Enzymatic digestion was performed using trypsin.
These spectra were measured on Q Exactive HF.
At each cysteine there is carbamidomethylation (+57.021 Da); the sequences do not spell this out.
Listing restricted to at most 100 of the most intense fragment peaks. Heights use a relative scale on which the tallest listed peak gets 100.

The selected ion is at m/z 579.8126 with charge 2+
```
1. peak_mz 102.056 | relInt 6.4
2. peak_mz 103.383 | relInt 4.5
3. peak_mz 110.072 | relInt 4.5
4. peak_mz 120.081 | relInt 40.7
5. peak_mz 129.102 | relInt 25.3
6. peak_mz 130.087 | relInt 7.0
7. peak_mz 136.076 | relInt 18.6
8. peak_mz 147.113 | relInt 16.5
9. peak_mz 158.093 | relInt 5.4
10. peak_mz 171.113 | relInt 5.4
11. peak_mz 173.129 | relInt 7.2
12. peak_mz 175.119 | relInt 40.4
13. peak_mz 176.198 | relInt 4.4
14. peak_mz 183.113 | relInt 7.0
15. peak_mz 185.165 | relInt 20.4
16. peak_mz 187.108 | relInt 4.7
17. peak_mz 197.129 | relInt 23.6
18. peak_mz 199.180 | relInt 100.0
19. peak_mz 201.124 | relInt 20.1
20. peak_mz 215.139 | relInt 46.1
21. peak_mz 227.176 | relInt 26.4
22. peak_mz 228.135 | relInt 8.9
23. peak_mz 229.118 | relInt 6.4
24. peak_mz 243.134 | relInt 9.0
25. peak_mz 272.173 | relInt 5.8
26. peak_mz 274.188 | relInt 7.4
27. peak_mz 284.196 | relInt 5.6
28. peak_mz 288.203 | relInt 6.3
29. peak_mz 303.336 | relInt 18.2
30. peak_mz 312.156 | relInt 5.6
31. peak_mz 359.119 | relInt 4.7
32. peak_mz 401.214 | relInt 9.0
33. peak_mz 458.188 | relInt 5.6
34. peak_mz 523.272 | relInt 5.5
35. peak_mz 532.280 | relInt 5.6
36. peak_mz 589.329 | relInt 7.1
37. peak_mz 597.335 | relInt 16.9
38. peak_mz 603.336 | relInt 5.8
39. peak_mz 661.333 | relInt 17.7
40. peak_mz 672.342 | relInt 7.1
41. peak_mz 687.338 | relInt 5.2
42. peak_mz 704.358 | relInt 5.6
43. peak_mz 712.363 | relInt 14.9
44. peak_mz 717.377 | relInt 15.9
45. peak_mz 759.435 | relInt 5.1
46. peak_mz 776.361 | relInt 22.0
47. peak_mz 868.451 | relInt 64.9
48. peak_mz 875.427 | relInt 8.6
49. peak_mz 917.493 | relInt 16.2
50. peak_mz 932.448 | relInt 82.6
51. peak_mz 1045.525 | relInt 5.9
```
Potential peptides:
1. IIGVDM[+15.9949]LPER 0.99
Molecular formula: C50H87N13O16S | Calculated mass: 1157.6114 Da | Precursor error: -0.7 ppm | Intensity explained: 51% | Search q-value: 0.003 | Neutral mass: 1157.611 Da | Order not fixed by the main ion series: M6-L7, P8-E9
Peak labels: 102.056 = E immonium, 158.093 = y1-NH3, 175.119 = y1, 199.180 = a2, 227.176 = b2, 284.196 = b3, 401.214 = y3, 523.272 = y9 2+, 597.335 = y5-CH4SO, 661.333 = y5, 712.363 = y6-CH4SO, 776.361 = y6, 868.451 = y8-CH4SO, 875.427 = y7, 932.448 = y8, 1045.525 = y9